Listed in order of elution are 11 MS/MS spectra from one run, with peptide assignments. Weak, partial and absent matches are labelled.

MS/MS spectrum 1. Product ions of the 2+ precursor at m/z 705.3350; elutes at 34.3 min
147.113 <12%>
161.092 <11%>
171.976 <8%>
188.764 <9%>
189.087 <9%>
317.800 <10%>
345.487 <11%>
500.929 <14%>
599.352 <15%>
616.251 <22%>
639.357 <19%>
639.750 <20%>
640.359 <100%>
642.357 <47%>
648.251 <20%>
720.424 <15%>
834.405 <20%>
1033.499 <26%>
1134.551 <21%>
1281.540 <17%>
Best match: unidentified

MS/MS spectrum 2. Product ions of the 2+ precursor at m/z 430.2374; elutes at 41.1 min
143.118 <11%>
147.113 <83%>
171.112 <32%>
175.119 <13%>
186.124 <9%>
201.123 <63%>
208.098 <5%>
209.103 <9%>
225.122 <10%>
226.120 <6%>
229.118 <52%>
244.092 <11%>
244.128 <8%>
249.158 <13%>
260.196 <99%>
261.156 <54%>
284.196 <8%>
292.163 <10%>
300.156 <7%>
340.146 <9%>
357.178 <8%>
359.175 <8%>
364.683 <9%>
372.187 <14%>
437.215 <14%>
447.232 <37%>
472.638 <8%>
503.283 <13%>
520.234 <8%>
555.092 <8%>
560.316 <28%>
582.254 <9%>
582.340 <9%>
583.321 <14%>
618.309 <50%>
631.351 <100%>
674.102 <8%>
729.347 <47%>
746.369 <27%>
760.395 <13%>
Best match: LDALNWK 0.70; or VEALANSR 0.10
Another sequence also explains some of the peaks.
Peak assignments, taking the likeliest candidate: [(147.113, "y1"), (447.232, "y3"), (560.316, "y4"), (631.351, "y5"), (746.369, "y6"), (229.118, "b2"), (300.156, "b3"), (729.347, "y6-NH3"), (364.683, "y6-H2O++"), (201.123, "a2")]

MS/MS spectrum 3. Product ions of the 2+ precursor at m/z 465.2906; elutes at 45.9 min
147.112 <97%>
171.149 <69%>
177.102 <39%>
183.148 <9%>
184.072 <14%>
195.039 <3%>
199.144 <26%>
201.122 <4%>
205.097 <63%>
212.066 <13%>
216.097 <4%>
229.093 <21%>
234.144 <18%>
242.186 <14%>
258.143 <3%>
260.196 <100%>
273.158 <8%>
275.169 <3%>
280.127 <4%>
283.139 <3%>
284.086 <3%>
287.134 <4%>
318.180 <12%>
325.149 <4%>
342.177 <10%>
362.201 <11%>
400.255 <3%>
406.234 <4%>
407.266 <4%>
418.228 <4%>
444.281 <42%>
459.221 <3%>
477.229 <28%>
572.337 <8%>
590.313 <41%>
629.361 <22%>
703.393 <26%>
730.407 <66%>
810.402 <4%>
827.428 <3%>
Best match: not identified

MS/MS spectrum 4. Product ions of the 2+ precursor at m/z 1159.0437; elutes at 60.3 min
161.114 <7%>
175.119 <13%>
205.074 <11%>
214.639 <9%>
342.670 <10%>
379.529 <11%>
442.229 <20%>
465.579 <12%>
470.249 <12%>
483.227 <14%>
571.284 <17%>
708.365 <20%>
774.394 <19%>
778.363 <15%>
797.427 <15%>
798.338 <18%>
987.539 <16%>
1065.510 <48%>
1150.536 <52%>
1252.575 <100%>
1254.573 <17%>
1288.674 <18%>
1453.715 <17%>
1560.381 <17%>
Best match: AAAQQGNHSSLPHEDEVEELR 0.60
Peak assignments: [(175.119, "y1"), (774.394, "y6"), (1252.575, "y10"), (778.363, "b8"), (1065.510, "b11"), (1150.536, "parent-NH3++")]

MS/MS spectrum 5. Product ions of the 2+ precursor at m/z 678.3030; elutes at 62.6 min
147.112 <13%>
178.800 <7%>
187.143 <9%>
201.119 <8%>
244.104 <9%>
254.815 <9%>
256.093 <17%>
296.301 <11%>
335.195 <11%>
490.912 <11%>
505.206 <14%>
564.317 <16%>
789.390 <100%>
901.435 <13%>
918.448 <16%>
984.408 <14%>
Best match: no reliable match

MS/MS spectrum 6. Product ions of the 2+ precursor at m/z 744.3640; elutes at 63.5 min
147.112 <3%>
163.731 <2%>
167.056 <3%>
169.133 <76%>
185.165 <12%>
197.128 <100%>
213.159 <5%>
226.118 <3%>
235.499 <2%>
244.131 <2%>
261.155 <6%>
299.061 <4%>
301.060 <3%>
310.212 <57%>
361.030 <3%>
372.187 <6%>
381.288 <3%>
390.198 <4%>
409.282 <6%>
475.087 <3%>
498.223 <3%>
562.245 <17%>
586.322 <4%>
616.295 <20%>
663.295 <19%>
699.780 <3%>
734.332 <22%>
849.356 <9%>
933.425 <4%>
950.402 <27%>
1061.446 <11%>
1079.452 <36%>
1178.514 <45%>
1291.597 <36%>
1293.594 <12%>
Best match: no peptide assigned

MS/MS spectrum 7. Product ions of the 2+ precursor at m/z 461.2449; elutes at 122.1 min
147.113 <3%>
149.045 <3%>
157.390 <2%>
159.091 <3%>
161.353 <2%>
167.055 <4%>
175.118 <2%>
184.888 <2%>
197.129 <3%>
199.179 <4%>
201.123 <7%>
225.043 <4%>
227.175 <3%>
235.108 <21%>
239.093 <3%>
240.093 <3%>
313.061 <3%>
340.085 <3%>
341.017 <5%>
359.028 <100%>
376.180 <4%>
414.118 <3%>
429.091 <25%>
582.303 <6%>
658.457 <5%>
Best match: no peptide assigned

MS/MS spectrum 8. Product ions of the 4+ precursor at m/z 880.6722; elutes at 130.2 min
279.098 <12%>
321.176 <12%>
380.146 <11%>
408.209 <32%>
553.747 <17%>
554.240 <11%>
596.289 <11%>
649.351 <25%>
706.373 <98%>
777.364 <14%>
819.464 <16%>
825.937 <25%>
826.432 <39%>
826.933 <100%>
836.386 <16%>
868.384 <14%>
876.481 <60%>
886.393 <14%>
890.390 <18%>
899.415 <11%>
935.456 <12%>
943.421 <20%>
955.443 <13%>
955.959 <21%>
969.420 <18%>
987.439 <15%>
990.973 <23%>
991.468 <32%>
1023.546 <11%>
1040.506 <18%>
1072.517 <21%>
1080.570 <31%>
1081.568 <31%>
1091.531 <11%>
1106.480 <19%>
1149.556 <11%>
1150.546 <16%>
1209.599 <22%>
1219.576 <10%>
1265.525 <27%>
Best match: not identified

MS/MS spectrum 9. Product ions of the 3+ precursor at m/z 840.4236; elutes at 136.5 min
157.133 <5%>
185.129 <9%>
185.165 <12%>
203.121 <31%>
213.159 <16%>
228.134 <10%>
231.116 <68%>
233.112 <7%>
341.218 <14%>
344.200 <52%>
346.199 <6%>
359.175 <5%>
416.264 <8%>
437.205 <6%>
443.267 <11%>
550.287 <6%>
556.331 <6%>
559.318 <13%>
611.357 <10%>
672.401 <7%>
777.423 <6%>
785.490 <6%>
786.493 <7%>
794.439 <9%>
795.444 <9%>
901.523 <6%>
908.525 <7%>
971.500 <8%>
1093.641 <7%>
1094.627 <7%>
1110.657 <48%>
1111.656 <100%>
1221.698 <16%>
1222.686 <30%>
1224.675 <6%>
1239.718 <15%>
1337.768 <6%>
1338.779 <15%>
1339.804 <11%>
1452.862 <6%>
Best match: no reliable match
Part of the spectrum fits: MVIVQPLDLLNQIGK, charge 2, m/z 840.99; its peaks: b2 231.116, b3 344.200, b4 443.267, y5 559.318, y6 672.401, y7 785.490, y10 1110.657

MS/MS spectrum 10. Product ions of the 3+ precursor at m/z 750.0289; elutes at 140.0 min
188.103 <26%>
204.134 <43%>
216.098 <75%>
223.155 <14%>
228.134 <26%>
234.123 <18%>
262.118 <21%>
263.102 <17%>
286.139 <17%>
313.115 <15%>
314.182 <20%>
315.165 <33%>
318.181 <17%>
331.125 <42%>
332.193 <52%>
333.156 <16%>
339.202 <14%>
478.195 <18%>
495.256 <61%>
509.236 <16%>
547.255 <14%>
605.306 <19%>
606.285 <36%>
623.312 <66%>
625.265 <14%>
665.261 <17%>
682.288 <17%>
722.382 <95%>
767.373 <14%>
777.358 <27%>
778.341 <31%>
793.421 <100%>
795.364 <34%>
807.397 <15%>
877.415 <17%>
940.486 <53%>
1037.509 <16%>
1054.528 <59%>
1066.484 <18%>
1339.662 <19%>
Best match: unknown

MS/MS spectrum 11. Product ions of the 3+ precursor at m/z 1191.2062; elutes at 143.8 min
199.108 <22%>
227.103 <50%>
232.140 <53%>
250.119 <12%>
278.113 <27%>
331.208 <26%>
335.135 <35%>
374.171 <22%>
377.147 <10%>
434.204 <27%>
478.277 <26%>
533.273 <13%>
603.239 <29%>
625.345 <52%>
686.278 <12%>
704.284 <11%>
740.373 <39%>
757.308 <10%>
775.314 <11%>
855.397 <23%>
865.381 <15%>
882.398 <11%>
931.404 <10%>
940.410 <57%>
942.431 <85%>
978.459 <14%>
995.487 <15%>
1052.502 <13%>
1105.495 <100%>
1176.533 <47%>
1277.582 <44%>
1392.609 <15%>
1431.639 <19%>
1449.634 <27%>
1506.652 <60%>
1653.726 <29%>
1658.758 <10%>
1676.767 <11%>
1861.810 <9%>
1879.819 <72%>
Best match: no confident match

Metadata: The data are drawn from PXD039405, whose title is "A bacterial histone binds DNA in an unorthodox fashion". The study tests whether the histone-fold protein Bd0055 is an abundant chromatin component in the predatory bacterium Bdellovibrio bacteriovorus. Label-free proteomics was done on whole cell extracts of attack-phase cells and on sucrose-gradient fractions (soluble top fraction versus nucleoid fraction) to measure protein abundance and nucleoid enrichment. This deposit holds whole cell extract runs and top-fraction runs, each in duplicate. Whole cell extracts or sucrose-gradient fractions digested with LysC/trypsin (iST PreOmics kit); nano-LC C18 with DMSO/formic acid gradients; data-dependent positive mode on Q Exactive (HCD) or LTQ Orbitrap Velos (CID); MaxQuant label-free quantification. Sample details: organism: Bdellovibrio bacteriovorus; material: cells; extract: whole cell extract; method: Q Exactive, HCD, 120 min gradient. Peptides were produced with trypsin as the protease. The fragments were produced by HCD.